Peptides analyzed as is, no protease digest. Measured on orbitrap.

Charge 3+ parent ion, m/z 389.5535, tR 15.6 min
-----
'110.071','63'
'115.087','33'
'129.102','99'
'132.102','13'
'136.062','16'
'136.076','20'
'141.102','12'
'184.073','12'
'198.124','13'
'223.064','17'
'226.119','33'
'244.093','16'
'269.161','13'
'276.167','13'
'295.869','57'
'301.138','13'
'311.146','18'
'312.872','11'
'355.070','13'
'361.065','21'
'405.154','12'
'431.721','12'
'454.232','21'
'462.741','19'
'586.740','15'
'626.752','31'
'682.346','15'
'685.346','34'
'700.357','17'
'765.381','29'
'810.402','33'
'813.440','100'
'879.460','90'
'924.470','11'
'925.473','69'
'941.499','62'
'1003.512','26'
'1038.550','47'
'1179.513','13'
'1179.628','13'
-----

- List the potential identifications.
  KPQKMREHL
Confidence: 0.99
Other contenders: n/a

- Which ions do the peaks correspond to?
  y6	813.440
H immonium	110.071
y7	941.499
y8	1038.550
y5	685.346
y7-NH3²⁺	462.741
y2	269.161
y1	132.102
y7-NH3	924.470

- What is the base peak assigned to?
  It is y6 at m/z 813.440: the last 6 residues (KMREHL), charge 1+.

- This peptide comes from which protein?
  Clathrin heavy chain 1 (CLTC, Q00610), residues 1328 to 1336.